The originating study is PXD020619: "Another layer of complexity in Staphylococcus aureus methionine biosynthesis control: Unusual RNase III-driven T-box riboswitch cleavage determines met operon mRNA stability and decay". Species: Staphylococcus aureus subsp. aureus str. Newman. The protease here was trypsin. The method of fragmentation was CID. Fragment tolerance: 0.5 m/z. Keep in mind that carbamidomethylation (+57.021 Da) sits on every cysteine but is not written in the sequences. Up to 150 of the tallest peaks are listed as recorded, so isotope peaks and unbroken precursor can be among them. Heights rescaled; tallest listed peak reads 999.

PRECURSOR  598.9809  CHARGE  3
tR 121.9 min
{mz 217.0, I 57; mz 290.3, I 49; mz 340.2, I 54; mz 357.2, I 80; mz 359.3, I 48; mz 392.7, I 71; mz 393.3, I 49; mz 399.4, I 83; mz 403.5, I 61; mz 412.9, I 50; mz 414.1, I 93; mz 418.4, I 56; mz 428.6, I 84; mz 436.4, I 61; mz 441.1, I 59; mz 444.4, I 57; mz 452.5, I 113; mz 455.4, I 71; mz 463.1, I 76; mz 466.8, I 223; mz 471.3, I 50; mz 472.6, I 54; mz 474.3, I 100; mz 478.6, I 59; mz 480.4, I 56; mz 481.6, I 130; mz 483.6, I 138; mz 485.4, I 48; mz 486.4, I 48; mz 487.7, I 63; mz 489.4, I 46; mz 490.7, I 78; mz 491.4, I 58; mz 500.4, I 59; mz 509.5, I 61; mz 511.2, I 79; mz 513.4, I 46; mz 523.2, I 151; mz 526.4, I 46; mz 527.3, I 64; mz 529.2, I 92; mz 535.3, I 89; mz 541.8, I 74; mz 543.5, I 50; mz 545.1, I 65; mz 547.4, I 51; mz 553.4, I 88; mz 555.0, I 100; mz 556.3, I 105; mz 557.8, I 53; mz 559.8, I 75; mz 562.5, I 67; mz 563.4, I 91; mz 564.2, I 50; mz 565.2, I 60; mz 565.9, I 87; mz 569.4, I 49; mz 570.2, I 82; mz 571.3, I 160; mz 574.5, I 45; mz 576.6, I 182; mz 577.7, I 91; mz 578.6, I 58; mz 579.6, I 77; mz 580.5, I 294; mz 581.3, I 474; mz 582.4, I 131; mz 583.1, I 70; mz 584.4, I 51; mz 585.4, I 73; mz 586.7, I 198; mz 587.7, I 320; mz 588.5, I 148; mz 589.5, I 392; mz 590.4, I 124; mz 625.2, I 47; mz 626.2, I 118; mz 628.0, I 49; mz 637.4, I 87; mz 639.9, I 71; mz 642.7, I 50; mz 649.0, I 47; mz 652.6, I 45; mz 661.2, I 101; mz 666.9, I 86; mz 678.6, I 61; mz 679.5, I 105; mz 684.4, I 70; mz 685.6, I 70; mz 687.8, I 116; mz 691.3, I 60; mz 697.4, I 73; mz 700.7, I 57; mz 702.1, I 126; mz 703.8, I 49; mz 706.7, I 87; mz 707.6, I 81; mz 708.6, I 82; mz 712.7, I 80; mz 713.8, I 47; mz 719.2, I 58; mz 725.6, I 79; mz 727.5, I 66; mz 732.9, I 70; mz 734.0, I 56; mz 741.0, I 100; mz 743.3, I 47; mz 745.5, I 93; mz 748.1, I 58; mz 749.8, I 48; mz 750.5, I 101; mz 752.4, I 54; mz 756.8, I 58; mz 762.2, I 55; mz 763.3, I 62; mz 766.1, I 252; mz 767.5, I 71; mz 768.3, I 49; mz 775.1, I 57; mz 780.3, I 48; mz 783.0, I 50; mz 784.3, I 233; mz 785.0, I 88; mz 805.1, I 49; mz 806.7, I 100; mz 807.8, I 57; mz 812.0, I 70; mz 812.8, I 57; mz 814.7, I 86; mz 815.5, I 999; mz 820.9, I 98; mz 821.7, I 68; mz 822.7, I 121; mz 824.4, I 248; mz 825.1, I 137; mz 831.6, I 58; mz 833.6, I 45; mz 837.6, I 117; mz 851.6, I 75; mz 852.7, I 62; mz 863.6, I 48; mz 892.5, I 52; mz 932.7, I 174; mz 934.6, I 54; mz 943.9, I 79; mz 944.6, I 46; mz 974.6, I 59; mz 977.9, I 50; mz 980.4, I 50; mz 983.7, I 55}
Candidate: ALHEEVPGVIEVEQVF (99%)
Monoisotopic mass: 1793.9200 Da
Error: +0.5 ppm
Share of listed intensity explained: 18%
Protein: Uncharacterized protein (NWMN_0807, A0A0H3K7R0)
Protein positions: 65-80
Taxon: Staphylococcus aureus
Residues whose order the peaks leave open: A1-V9
Annotation: b15 2+ (815.5), b11 2+ (587.7), b14 2+ (766.1), b9 2+ (466.8), b9 (932.7), b10 2+ (523.2), b13 2+ (702.1), y6 (750.5), b12 2+ (637.4), y3 (393.3)